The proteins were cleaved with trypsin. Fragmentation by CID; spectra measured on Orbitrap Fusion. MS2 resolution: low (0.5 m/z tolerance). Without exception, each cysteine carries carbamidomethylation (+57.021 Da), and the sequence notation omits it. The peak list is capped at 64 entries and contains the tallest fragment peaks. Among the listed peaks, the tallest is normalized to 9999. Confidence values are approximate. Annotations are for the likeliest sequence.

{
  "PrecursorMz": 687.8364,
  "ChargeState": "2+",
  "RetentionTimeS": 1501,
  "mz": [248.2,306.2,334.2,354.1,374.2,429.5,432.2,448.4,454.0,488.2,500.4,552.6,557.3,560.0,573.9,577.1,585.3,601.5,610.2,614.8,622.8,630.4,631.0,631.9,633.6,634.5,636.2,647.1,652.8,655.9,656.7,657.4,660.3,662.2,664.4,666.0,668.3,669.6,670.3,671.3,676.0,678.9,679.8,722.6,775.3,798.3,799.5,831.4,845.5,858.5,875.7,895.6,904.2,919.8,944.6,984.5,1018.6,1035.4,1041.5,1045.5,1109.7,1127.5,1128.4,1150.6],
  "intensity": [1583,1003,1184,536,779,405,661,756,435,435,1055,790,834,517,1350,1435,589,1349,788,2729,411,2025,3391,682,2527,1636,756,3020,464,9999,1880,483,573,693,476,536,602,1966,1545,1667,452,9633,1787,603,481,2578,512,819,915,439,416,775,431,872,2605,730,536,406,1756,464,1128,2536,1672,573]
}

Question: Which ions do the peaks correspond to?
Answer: 248.2 -> y2 +TK, 500.4 -> y4 +HD, 798.3 -> y7 +GKL, 1041.5 -> y10 +GAD, 334.2 -> b2 +M(+15.99)W, 577.1 -> b5 +GAD, 1127.5 -> b10, 895.6 -> y8-H2O, 858.5 -> b8-NH3, 306.2 -> a2, 678.9 -> p-H2O++, 799.5 -> y7 isotope, 1128.4 -> b10 isotope

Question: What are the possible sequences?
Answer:
- M(+15.99)WGADGKLHDTK - 99%

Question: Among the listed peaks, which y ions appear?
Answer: y2, y4, y7 and y10.

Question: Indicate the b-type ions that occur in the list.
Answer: b2, b5 and b10.